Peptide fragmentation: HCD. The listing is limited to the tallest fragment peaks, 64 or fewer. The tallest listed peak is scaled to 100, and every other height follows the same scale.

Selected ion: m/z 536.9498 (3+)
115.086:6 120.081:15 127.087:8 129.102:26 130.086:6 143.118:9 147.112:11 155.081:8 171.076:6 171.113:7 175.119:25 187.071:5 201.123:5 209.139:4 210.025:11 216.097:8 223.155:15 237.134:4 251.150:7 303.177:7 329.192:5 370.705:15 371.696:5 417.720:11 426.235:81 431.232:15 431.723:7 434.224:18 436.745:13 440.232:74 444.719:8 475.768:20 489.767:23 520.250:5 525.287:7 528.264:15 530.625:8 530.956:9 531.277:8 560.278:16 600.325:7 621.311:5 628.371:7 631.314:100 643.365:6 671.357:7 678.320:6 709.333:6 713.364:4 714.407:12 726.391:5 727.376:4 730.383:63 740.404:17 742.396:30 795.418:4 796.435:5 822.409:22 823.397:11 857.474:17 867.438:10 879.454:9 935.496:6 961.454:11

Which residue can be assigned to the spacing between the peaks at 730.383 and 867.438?
Observed difference: 137.055. Matching residue: histidine (H). Residue mass: 137.059.

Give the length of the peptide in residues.
Residue count: 13.

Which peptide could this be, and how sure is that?
1. RKWEAAHVAEQQR | 0.99

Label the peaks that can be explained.
  175.119 y1
  303.177 y2
  431.232 y3
  560.278 y4
  631.314 y5
  730.383 y6
  867.438 y7
  434.224 y7 2+
  600.325 b4
  671.357 b5
  742.396 b6
  879.454 b7
  440.232 b7 2+
  489.767 b8 2+
  525.287 b9 2+
  431.723 b7-NH3 2+
  643.365 a5
  714.407 a6
  531.277 prec-NH3 3+
  143.118 int. VA-CO
  171.113 int. VA
  209.139 int. HV-CO
  237.134 int. HV